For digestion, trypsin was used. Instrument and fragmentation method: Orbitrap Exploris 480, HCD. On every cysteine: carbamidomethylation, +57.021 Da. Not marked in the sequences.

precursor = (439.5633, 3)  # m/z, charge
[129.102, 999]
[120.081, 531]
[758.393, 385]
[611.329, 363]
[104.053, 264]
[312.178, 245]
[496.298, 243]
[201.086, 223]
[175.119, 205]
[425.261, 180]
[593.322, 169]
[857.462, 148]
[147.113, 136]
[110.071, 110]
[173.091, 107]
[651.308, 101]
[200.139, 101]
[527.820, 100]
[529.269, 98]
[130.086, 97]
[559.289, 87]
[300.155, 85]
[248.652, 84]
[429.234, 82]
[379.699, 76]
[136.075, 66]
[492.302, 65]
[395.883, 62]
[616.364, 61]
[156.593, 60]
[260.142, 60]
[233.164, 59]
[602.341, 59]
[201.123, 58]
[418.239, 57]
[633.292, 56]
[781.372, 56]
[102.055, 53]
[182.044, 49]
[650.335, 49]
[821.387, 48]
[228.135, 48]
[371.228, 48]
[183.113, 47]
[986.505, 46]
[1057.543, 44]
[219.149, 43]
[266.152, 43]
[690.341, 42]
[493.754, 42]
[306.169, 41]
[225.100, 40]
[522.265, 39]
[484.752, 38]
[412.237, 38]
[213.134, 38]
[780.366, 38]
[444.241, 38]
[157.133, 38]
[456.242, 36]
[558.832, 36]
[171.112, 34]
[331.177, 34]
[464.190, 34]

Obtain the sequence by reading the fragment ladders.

Neutral precursor mass: 1315.668 Da, from m/z 439.5633 at charge 3+.

y series (read from the C-terminus; start 19.018, water plus a proton):
y1 175.119: +156.101 = R
y2 312.178: +137.059 = H
y3 425.261: +113.083 = L/I
y4 496.298: +71.037 = A
y5 611.329: +115.031 = D
y6 758.393: +147.064 = F
y7 857.462: +99.069 = V
y8 986.505: +129.043 = E
y9 1057.543: +71.038 = A
Remainder from the last y ion to MH+: 259.13 = tentatively K + M, order unknown

Stepping through the b ions from the N-terminus, beginning from a proton (1.007):
b2 260.142: +259.135 = tentatively K + M, order unknown
b3 331.177: +71.035 = A
b5 559.289: +228.112 = tentatively D + L/I, or E + V, or M + P, order unknown
b7 821.387: +262.098 = tentatively D + F, or M + M, order unknown

From these steps alone: [gap 259.135]AEVFDALHR. L stands for leucine or isoleucine, which have the same mass.

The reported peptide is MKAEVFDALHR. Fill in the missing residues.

259.135 Da is MK, whose residues add up to 259.135.
Calculated mass 1315.671 Da; observed 1315.668 Da.

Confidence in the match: 99%
Labelled peaks:
120.081 → imm. F
758.393 → y6
611.329 → y5
104.053 → imm. M
312.178 → y2
496.298 → y4
201.086 → internal-AE
175.119 → y1
425.261 → y3
593.322 → y10++
857.462 → y7
110.071 → imm. H
173.091 → internal-AE-CO
200.139 → internal-KA
529.269 → y9++
559.289 → b5
300.155 → internal-AEV
248.652 → y4++
429.234 → y7++
379.699 → y6++
395.883 → y10+++
156.593 → y2++
260.142 → b2
102.055 → imm. E
821.387 → b7
986.505 → y8
1057.543 → y9
493.754 → y8++
306.169 → y5++
484.752 → y8-H2O++
213.134 → y3++
331.177 → b3